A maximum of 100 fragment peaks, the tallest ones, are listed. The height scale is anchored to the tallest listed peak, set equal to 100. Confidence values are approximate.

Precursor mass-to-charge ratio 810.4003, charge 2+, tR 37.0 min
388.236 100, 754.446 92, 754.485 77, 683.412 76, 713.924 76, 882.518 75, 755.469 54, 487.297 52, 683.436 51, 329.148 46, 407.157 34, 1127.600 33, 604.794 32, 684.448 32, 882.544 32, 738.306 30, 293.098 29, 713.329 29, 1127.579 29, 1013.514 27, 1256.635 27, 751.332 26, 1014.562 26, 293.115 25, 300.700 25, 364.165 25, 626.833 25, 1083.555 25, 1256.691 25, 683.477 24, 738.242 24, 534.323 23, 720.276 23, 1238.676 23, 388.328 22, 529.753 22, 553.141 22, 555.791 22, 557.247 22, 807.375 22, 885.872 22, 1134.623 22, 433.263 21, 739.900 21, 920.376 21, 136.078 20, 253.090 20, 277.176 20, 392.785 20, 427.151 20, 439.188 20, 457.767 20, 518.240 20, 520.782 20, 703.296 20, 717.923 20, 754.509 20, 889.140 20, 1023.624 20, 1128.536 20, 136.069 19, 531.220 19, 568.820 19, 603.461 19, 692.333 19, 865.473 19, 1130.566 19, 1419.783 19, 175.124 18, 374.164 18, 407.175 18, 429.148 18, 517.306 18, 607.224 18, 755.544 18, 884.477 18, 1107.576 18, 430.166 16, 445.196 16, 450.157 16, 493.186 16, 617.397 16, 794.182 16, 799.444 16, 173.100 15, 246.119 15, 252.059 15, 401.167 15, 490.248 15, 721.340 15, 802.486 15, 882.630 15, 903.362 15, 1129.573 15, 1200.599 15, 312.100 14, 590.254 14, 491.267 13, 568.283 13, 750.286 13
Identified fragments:
- 388.236: y4
- 487.297: y5
- 683.412: y7
- 754.446: y8
- 882.518: y9
- 1127.600: y11
- 1256.635: y12
- 493.186: b4
- 607.224: b5
- 865.473: y9-17
- 555.791: y11-17^2
- 720.276: b6-18
- 407.157: int(YEN)
- 136.078: imm Y
Peptide: AEYENMQAPVVGGVR (near certain, 99%)
Molecular formula: C69H110N20O23S
Calculated mass: 1618.7773 Da
Share of listed intensity explained: 24%
Organism: Mycolicibacterium smegmatis

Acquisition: Sample origin: Mycolicibacterium smegmatis MKD8. Conditions of this sample: material: cell lysate; genotype: N-terminally truncated FtsK-HaloTag (sFtsK-HT); time: exponential phase (OD600 about 0.8); extract: HaloTag affinity pull-down, on-bead tryptic digest. Proteins were digested with trypsin. Instrument = Synapt XS.